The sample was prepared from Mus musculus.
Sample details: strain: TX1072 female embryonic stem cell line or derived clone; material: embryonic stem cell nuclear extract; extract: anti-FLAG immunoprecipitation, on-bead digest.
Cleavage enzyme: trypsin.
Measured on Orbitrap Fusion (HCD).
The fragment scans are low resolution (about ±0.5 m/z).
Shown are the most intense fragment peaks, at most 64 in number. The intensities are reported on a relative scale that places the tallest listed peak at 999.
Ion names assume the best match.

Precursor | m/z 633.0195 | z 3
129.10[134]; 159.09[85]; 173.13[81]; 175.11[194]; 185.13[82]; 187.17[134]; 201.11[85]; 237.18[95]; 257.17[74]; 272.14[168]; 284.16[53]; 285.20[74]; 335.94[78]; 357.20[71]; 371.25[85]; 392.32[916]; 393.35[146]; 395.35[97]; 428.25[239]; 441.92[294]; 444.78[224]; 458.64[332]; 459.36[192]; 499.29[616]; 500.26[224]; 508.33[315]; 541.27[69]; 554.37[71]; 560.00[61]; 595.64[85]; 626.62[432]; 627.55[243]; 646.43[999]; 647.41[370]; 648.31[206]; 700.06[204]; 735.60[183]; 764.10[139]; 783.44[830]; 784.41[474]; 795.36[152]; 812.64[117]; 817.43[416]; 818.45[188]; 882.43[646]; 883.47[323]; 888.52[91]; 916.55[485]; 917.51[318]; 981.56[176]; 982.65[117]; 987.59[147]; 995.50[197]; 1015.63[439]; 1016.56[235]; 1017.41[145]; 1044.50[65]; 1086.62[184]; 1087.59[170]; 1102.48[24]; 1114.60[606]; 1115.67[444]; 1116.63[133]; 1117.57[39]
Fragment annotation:
mz,ion
175.11,y1
371.25,y3
428.25,y4
499.29,y5
646.43,y6
783.44,y7
392.32,y7++
882.43,y8
441.92,y8++
981.56,y9
595.64,y16+++
201.11,b2
357.20,b3
335.94,b6++
817.43,b7
916.55,b8
458.64,b8++
1015.63,b9
508.33,b9++
1114.60,b10
626.62,b11++
700.06,b12++
735.60,b13++
764.10,b14++
812.64,b15++
257.17,y2-NH3
173.13,a2
500.26,y5 iso1
647.41,y6 iso1
784.41,y7 iso1
818.45,b7 iso1
883.47,y8 iso1
917.51,b8 iso1
982.65,y9 iso1
1016.56,b9 iso1
1115.67,b10 iso1
Possible sequences:
#1 LSREPSFVVVHFAGPVR | 99%
Mods: none | Chemical formula: C88H137N25O22 | Monoisotopic mass: 1896.0370 Da | Error: -0.2 ppm | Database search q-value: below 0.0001 | Protein: Unconventional myosin-XIX (Myo19, Q5SV80) | Organism: Mus musculus | Residues whose order the peaks leave open: E4-S6